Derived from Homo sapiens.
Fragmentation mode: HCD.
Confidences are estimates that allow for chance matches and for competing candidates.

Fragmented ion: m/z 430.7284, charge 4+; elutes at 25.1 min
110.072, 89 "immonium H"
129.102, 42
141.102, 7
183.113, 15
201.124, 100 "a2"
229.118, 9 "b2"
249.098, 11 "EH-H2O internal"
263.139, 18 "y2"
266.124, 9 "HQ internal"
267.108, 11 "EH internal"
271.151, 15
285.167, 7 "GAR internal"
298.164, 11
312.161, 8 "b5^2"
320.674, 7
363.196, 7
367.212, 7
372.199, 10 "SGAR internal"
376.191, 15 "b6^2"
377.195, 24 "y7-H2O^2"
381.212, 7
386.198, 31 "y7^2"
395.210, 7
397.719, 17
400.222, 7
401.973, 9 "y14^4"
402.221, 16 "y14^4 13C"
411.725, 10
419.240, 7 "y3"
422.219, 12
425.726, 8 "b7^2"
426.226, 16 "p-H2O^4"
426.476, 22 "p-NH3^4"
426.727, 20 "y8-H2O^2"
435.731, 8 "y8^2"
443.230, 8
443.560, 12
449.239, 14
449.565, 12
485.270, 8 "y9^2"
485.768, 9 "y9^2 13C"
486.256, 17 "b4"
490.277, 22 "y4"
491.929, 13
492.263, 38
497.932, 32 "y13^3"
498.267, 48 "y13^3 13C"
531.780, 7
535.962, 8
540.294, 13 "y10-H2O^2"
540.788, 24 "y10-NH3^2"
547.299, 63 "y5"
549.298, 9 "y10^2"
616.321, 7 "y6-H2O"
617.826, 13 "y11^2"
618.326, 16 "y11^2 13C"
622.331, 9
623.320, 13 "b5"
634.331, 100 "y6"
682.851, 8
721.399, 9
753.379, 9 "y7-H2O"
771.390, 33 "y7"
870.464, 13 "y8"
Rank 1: DLKEHQVVHSGARPF
Match confidence: 99%
Modifications: none
Molecular formula: C76H118N24O22
Monoisotopic mass: 1718.8853 Da
Backbone bonds with an ion: 12 of 14
From protein: Zinc finger protein 408 (ZNF408, Q9H9D4)
Location: 423-437
Species: Homo sapiens
Order taken from the database: K3-E4, P14-F15